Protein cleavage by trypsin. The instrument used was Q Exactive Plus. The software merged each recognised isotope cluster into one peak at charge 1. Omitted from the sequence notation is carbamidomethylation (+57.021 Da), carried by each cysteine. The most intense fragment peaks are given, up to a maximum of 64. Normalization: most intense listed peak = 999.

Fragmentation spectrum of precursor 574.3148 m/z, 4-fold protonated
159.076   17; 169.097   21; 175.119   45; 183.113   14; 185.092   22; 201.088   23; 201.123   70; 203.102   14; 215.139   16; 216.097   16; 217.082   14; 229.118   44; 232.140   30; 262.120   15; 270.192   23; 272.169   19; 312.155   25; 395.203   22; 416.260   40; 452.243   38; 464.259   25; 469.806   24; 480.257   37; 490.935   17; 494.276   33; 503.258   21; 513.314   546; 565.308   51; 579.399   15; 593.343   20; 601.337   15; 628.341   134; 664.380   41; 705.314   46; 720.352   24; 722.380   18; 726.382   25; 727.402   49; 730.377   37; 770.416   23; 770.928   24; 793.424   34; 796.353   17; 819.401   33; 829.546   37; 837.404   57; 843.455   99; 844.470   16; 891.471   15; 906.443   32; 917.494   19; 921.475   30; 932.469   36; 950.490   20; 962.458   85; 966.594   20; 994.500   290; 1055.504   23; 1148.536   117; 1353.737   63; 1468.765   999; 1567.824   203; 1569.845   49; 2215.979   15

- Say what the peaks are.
  175.119 y1 +R
232.140 y2 +G
416.260 y4 +AL
513.314 y5 +P
628.341 y6 +D
727.402 y7 +V
270.192 b2 +RI
579.399 b5 +PVL
829.546 b7 +HL
966.594 b8 +H
1353.737 b12
1468.765 b13 +D
1567.824 b14 +V
891.471 b16^2 +VD
906.443 y17-NH3^2
726.382 b13-NH3^2
169.097 int(PA)
216.097 int(SQ)
312.155 int(VDP)
395.203 int(LHGS)

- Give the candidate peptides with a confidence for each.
  RIPVLHLHGSQDDVVDPALGR (prob. 0.99)